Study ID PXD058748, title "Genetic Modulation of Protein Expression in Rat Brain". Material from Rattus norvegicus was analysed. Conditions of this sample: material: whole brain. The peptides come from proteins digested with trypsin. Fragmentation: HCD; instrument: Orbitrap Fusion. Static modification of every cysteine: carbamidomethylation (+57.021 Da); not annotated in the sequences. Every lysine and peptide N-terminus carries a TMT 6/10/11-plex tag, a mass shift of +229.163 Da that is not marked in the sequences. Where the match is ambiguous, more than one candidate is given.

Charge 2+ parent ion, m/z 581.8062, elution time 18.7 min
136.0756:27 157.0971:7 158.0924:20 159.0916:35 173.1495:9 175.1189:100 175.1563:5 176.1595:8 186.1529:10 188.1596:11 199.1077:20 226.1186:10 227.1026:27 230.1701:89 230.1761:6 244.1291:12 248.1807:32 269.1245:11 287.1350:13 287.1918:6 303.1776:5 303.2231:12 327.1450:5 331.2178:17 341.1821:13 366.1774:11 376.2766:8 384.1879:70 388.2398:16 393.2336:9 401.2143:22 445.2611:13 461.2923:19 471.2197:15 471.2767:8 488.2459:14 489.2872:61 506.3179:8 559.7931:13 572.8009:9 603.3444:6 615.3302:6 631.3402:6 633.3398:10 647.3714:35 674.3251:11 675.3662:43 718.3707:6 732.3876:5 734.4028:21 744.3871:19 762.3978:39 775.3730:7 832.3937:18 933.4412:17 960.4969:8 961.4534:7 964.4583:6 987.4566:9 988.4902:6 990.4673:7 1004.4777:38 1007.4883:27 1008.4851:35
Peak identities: 175.1189 y1, 230.1701 whole tag, 384.1879 y3-NH3, 489.2872 b3, 675.3662 b4, 762.3978 b5, 647.3714 a4, 159.0916 immonium W, 227.1026 int. PE, 401.2143 y3, 734.4028 a5, 199.1077 int. PE-CO, 158.0924 y1-NH3, 461.2923 a3, 744.3871 b5-H2O, 832.3937 y7, 331.2178 b1, 388.2398 b2, 471.2197 y4-NH3, 488.2459 y4, 287.1350 y2-NH3, 303.2231 a1, 674.3251 y5, 572.8009 parent-H2O++, 960.4969 a7, 471.2767 b3-H2O, 775.3730 y6, 988.4902 b7
Likeliest peptide: TGTWSPER
Assignment confidence: firm, 99%
Elemental formula: C48[13C]4H80N13[15N]O16; Error: -0.2 ppm; Intensity explained: 65%; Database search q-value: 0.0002; Neutral mass: 1161.598 Da